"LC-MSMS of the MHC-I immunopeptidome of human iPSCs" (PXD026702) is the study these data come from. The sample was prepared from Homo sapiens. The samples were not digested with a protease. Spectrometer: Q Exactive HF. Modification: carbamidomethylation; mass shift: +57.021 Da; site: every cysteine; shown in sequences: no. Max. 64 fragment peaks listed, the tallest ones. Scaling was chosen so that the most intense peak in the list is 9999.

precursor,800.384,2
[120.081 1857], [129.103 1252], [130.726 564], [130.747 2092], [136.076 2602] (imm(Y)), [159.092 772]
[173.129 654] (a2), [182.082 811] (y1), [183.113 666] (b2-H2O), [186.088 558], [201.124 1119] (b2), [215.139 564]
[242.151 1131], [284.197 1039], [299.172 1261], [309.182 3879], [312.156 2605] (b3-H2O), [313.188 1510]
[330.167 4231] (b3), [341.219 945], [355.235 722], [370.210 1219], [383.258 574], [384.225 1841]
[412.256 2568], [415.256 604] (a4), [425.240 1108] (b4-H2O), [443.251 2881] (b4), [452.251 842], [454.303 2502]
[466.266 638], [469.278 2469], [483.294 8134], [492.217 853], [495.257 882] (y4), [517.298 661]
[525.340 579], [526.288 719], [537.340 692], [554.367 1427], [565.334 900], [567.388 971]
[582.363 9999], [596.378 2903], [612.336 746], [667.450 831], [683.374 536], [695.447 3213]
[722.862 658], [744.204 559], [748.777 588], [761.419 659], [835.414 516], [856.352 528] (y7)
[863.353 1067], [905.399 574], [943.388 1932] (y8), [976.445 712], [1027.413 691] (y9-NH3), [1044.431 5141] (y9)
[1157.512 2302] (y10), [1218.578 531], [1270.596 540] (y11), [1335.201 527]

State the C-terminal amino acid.
That is tyrosine (Y).

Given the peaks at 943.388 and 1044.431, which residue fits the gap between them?
Gap 101.043: threonine (T), residue mass 101.048.

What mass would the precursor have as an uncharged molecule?
Computed: 1598.753 Da. Method: (m/z − 1.00728) × 2.

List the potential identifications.
ISELLTSDDMKNAY, 0.99

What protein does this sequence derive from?
FAST kinase domain-containing protein 2, mitochondrial (FASTKD2, Q9NYY8), residues 525 to 538.

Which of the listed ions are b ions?
b2, b3 and b4.

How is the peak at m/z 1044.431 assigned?
Ion: y9. m/z: 1044.431. Corresponds to the last 9 residues (TSDDMKNAY), charge 1+.